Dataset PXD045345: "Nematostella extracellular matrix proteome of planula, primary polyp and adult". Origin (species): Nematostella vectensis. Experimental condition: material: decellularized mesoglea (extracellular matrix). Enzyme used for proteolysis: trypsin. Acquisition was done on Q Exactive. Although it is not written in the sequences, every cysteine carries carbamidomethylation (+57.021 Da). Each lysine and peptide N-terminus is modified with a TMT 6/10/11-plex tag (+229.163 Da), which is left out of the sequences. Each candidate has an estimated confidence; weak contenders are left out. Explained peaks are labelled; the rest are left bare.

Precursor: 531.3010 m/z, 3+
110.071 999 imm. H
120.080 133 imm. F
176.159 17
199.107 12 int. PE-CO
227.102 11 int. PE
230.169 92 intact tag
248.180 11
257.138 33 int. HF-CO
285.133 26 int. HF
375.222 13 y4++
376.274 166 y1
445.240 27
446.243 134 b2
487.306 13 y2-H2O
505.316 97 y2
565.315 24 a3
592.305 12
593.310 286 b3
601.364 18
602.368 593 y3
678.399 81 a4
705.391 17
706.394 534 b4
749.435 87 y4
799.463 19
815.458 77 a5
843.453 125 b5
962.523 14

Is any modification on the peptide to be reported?
No, nothing to report.

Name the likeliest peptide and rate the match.
TDFLHFPEK - near certain, 99%

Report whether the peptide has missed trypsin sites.
There are none.

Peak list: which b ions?
b2, b3, b4 and b5.

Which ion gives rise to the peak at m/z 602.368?
What appears at m/z 602.368 is y3, namely the last 3 residues (PEK), charge 1+.